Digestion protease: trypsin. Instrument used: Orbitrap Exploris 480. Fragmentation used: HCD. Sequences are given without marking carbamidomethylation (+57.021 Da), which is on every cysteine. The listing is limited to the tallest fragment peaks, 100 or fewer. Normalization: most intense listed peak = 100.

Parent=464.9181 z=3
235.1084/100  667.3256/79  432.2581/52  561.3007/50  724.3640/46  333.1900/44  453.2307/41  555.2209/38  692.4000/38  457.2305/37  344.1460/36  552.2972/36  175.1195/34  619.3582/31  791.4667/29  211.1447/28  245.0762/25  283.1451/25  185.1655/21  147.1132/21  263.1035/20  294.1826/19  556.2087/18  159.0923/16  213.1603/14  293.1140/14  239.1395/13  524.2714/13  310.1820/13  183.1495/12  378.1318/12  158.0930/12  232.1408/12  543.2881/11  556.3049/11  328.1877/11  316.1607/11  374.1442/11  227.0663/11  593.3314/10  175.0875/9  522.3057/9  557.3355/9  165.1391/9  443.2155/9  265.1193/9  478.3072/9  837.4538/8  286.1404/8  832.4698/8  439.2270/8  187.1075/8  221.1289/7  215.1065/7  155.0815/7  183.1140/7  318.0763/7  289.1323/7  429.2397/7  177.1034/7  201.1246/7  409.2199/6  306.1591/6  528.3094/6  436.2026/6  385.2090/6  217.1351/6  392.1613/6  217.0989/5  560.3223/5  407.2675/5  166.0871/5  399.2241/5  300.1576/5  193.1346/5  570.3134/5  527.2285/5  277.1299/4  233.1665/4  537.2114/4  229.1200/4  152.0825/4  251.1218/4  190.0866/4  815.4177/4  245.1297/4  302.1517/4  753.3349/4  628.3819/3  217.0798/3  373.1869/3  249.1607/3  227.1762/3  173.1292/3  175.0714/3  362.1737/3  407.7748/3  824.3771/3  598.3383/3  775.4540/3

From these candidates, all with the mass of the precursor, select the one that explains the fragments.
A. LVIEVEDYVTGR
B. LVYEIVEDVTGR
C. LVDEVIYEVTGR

C

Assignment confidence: secure, 99%
What each peak is:
* 158.0930 = y1-NH3
* 175.1195 = y1
* 185.1655 = a2
* 213.1603 = b2
* 232.1408 = y2
* 316.1607 = y3-NH3
* 328.1877 = b3
* 333.1900 = y3
* 344.1460 = internal VDE
* 432.2581 = y4
* 443.2155 = internal VDEV
* 457.2305 = b4
* 543.2881 = y5-H2O
* 556.3049 = b5
* 561.3007 = y5
* 724.3640 = y6
* 837.4538 = y7
Looks chimeric with: DFDVFMR, charge 2, m/z 465.21; its peaks: b2 263.1035, y2 306.1591, b3 378.1318, y3 453.2307, y4 552.2972, y5 667.3256